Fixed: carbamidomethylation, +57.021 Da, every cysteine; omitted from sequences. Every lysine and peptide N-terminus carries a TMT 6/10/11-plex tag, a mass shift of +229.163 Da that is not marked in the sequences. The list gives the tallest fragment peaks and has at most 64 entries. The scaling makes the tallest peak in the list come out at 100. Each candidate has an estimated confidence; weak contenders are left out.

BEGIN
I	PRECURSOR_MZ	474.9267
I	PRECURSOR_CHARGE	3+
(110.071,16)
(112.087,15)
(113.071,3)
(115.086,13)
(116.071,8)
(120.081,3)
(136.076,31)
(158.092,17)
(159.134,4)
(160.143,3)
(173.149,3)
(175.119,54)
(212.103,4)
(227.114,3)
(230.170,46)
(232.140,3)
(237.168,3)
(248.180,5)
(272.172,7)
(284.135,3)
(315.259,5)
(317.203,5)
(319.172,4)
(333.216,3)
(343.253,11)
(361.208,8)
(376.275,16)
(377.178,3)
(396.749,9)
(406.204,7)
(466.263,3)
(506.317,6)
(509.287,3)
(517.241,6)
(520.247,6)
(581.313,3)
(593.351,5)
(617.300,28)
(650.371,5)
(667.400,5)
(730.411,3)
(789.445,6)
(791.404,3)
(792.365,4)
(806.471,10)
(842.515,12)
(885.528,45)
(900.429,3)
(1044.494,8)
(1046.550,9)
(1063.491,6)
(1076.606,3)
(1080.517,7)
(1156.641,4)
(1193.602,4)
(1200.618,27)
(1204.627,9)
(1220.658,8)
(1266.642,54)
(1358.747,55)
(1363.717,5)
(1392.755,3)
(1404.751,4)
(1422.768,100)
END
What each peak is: {"p": 1422.768, "y1": 175.119, "cleaved tag": 230.170, "imm. Y": 136.076, "y6": 617.300, "y1-NH3": 158.092, "imm. R-NH3": 112.087, "b1": 343.253, "b5": 806.471, "y10": 1080.517, "y4": 406.204, "b2": 506.317, "b5-NH3": 789.445, "y10-NH3": 1063.491, "y5": 520.247, "a1": 315.259, "b4": 650.371, "b3": 593.351, "y3": 319.172, "y9-NH3": 900.429, "b9++": 581.313, "b7++": 509.287}
Likeliest peptide: LYSGRPNSGSR
Match confidence: 99%
Close rivals: none close
Modified residues: only the fixed ones
Theoretical neutral mass: 1421.7578 Da
Intensity explained: 49%
Backbone bonds with an ion: 10 of 10
Protein: Smoothelin (SMTN, P53814)
Taxon: Homo sapiens
Measured neutral mass: 1421.758 Da
Stretches of unproven order: none

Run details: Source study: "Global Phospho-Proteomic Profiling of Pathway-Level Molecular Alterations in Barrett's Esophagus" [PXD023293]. The sample was taken from Homo sapiens. The sample: material: esophageal biopsy; multiplexed: Barrett's esophagus, paired adjacent normal and non-Barrett's control biopsies. The proteins underwent trypsin digestion. The mass spectrometer was Q Exactive HF-X. Peaks come from MaxQuant's processed lists, in which most multiply charged fragments are given as 1+.